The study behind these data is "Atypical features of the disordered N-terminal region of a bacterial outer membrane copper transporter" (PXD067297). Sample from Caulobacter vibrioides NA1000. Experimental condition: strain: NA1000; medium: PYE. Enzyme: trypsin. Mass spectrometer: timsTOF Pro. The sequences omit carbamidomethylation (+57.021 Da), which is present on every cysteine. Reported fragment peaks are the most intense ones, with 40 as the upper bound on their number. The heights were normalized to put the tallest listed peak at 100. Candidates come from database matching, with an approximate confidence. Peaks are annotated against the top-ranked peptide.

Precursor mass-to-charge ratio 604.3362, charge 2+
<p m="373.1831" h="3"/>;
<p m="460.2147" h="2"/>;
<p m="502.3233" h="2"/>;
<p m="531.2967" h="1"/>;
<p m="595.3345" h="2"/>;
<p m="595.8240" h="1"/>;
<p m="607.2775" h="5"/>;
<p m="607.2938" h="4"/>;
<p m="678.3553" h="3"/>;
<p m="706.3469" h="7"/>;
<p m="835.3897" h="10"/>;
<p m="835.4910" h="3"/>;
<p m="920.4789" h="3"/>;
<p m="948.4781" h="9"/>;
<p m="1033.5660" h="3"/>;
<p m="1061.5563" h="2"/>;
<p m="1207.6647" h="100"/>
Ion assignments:
ion	m/z
prec	1207.6647
b_7	835.3897
b_8	948.4781
b_6	706.3469
b_5	607.2775
b_3	373.1831
y_9-H2O	1033.5660
a_8	920.4789
y_7	835.4910
a_6	678.3553
y_4	502.3233
b_9	1061.5563
b_4	460.2147
prec-H2O^2	595.3345
prec-NH3^2	595.8240
What it could be:
  RTDSFVQ[+0.9840]ILK [very strong, 99%]
Formula: C54H90N14O17
Precursor error: -2.5 ppm
Bond coverage: 7 of 9
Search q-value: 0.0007
Source protein: SapC surface layer protein (CCNA_00215, A0A0H3C4Q7)
Residues: 166-175
Organism: Caulobacter vibrioides